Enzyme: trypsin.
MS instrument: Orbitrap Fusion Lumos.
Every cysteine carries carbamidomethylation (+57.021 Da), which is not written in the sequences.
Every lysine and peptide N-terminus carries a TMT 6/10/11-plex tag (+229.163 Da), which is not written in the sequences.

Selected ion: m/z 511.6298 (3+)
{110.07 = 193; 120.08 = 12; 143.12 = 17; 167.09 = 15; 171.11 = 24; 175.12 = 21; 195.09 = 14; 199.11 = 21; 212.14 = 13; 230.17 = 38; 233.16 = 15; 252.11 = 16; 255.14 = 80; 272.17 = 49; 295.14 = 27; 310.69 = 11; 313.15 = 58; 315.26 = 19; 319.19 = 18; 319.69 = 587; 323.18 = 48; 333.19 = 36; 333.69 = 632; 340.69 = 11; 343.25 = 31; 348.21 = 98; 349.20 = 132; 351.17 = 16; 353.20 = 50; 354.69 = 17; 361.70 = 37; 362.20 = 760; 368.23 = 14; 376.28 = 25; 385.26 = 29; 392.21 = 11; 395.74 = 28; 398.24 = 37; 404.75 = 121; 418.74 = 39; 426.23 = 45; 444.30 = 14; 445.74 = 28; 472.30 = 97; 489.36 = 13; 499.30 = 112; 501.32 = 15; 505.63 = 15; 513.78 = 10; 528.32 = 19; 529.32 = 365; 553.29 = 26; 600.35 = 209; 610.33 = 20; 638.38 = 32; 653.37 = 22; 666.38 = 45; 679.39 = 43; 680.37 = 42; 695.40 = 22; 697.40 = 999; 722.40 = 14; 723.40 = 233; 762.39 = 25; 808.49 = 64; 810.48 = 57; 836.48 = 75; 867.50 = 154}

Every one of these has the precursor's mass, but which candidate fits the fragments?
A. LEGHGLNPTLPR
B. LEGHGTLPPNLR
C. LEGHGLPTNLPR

Option C, LEGHGLPTNLPR. Matching b and y ions: 16 for A, 11 for B and 18 for C.

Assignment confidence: near certain
Assignments: 175.12 y1 | 272.17 y2 | 385.26 y3 | 499.30 y4 | 600.35 y5 | 697.40 y6 | 349.20 y6²⁺ | 810.48 y7 | 867.50 y8 | 343.25 b1 | 472.30 b2 | 529.32 b3 | 666.38 b4 | 333.69 b4²⁺ | 723.40 b5 | 362.20 b5²⁺ | 836.48 b6 | 418.74 b6²⁺ | 255.14 y2-NH3 | 368.23 y3-NH3 | 679.39 y6-H2O | 680.37 y6-NH3 | 340.69 y6-NH3²⁺ | 353.20 b5-H2O²⁺ | 315.26 a1 | 444.30 a2 | 501.32 a3 | 638.38 a4 | 695.40 a5 | 808.49 a6 | 505.63 precursor-H2O³⁺ | 143.12 internal GL-CO | 167.09 internal GH-CO | 171.11 internal GL | 195.09 internal GH | 199.11 internal PT | 252.11 internal GHG | 295.14 internal PTN-H2O | 313.15 internal PTN | 426.23 internal LPTN | 110.07 imm(H) | 230.17 intact tag